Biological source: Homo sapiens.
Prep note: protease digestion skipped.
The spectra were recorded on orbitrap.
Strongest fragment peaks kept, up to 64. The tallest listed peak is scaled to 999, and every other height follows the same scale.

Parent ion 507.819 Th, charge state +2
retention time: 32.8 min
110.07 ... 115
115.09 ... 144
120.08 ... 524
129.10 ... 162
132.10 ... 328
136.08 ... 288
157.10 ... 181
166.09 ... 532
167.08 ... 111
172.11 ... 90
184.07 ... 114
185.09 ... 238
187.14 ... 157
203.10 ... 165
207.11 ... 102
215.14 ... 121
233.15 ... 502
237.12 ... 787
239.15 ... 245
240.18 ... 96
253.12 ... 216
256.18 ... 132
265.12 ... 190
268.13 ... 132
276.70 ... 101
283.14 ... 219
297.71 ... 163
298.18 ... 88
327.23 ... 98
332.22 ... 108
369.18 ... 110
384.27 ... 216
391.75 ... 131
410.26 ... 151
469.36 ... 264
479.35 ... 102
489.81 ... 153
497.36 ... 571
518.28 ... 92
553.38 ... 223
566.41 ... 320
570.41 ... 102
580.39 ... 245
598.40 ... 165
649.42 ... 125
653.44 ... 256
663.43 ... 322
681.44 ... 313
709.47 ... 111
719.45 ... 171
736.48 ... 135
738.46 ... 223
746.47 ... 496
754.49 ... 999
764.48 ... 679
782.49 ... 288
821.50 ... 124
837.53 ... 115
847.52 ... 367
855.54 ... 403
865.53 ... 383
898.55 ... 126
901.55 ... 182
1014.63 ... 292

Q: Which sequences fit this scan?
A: VRKLPSTTL
Estimated confidence: firm, 99%
Runners-up: none found

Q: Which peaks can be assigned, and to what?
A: 754.49 = a7 | 764.48 = b7-H2O | 497.36 = b4 | 233.15 = y2 | 865.53 = b8-H2O | 132.10 = y1 | 663.43 = b6-H2O | 681.44 = b6 | 1014.63 = precursor | 782.49 = b7 | 469.36 = a4 | 653.44 = a6 | 239.15 = b2-NH3 | 384.27 = b3 | 297.71 = b5²⁺ | 256.18 = b2 | 391.75 = b7²⁺ | 215.14 = y2-H2O | 332.22 = b6-H2O²⁺ | 479.35 = b4-H2O | 240.18 = b4-H2O²⁺ | 518.28 = y5 | 298.18 = int. LPS

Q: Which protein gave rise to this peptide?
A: Ribosomal protein S6 kinase alpha-1 (RPS6KA1, Q15418), residues 727 to 735.

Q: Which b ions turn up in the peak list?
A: b2, b3, b4, b5, b6 and b7.

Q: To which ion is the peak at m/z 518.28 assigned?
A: Ion: y5. m/z: 518.28. Corresponds to the last 5 residues (PSTTL), charge 1+.